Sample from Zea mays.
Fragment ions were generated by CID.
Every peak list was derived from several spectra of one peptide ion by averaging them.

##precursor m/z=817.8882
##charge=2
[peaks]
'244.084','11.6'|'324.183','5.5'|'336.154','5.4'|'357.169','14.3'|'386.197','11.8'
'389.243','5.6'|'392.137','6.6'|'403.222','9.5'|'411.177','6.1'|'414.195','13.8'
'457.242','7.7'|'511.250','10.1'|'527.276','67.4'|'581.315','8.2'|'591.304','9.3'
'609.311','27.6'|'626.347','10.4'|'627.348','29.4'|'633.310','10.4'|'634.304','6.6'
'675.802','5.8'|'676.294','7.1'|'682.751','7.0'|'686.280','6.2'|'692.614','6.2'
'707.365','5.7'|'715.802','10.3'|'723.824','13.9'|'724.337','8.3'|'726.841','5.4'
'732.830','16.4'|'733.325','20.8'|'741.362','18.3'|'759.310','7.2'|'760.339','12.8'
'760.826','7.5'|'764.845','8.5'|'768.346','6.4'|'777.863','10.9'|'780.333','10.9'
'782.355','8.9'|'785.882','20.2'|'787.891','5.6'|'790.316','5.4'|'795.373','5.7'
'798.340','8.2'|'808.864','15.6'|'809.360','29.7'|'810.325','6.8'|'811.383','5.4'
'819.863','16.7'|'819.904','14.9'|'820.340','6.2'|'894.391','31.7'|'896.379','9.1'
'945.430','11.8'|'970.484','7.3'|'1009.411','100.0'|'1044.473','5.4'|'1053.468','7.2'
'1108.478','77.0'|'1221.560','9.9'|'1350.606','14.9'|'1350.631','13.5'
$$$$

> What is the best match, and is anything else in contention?
VANELVDNM[Oxidation]TELDR, probability 0.99

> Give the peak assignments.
{"y3": 403.222, "y5": 633.310, "y6": 780.333, "y7": 894.391, "y8": 1009.411, "y9": 1108.478, "y10": 1221.560, "y11": 1350.631, "y11^2": 675.802, "y12^2": 732.830, "y13^2": 768.346, "b4": 414.195, "b5": 527.276, "b6": 626.347, "b7": 741.362, "y3-NH3": 386.197, "y9-CH4SO": 1044.473, "y12-H2O^2": 723.824, "b6-NH3": 609.311, "b7-NH3": 724.337, "precursor-CH4SO^2": 785.882, "precursor-H2O^2": 808.864, "precursor-NH3^2": 809.360, "int(NEL)": 357.169, "y5 isotope": 634.304, "y11^2 isotope": 676.294, "y12^2 isotope": 733.325}

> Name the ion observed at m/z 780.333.
The peak at m/z 780.333 comes from y6, that is, the last 6 residues (MTELDR), charge 1+.